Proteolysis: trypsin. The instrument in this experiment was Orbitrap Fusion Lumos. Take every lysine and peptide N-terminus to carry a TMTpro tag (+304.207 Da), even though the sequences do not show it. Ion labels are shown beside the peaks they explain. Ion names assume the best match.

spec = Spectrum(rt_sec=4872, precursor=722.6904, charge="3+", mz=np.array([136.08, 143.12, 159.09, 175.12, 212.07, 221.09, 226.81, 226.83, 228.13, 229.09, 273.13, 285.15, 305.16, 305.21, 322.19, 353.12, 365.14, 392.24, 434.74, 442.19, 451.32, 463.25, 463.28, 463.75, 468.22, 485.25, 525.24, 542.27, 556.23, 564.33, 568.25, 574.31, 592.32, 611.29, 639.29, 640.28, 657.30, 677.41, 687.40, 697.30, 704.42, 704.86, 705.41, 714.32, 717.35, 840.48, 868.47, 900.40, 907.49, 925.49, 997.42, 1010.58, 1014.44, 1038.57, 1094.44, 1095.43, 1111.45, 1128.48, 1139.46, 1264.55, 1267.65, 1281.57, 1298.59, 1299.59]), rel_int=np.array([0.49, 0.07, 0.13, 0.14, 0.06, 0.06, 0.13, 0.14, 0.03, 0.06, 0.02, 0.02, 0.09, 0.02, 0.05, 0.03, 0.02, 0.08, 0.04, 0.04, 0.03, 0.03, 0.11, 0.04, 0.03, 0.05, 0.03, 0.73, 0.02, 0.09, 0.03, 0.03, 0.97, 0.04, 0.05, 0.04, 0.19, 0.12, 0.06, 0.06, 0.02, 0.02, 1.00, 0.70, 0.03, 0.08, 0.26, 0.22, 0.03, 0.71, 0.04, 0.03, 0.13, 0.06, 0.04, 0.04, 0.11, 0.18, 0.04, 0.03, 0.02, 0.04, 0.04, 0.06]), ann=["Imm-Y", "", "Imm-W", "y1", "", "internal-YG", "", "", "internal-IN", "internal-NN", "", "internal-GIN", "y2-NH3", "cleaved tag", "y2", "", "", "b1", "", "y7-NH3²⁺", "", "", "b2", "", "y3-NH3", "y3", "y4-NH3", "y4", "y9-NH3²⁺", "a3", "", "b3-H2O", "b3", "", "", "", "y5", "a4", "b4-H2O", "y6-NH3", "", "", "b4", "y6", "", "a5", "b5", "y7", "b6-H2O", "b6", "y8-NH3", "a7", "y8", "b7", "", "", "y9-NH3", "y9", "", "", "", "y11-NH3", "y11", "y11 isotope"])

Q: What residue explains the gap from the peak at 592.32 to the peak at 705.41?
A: Between the peaks lies a gap of 113.09, matching leucine or isoleucine (L/I), for which the residue mass is 113.08.

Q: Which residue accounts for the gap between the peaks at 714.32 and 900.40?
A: The step is 186.08; tryptophan (W) has residue mass 186.08 and matches it.

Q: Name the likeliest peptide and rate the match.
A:
- SAELYGINNWGN(deam)GYFR, probability 99%

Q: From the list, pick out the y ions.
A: y1, y2, y3, y4, y5, y6, y7, y8, y9 and y11.